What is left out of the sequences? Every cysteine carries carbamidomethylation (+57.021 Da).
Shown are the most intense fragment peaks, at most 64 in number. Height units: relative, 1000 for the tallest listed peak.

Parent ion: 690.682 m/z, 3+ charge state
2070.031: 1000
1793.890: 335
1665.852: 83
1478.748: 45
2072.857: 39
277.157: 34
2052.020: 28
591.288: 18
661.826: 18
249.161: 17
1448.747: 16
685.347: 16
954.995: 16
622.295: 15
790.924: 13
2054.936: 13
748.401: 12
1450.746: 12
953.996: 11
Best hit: YLESVRPLM[Oxidation]K[hydroxyisobutyryl]EGDFQR [35%]
Neutral mass: 2069.024 Da
Assigned peaks: 2070.031 [prec], 1793.890 [y14], 1478.748 [y11], 277.157 [b2], 661.826 [y10++], 249.161 [a2], 1448.747 [b11], 622.295 [y5], 748.401 [b6], 953.996 [y15++]

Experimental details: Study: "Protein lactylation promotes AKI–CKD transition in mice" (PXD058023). Sample: Mus musculus. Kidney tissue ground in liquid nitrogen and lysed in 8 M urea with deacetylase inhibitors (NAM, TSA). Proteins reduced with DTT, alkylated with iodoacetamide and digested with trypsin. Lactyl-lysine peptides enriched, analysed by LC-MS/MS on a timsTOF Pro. Conditions of this sample: material: kidney. Proteins were subjected to digestion with trypsin. The spectra were recorded on timsTOF Pro. Processing: isotope clusters collapsed and converted to charge 1; other peaks left as measured.